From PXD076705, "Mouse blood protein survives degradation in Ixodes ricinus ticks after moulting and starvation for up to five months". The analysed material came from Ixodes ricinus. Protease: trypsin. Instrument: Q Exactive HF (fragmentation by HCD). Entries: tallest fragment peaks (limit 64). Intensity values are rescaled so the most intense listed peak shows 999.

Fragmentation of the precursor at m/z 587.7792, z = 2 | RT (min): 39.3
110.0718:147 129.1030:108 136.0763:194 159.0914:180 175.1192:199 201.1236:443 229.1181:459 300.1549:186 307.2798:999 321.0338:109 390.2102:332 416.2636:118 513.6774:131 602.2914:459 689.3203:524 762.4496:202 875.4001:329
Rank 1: DLAWSPDSQR, very strong
Elemental formula: C50H75N15O18
Precursor mass error: +2.0 ppm
Explained intensity: 61%
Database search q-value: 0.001
Residues whose order the peaks leave open: D1-L2, P6-D7, S8-Q9
Ion assignments: y6 at 689.3203; b2 at 229.1181; y5 at 602.2914; a2 at 201.1236; y3 at 390.2102; y7 at 875.4001; y1 at 175.1192; b3 at 300.1549; immonium W at 159.0914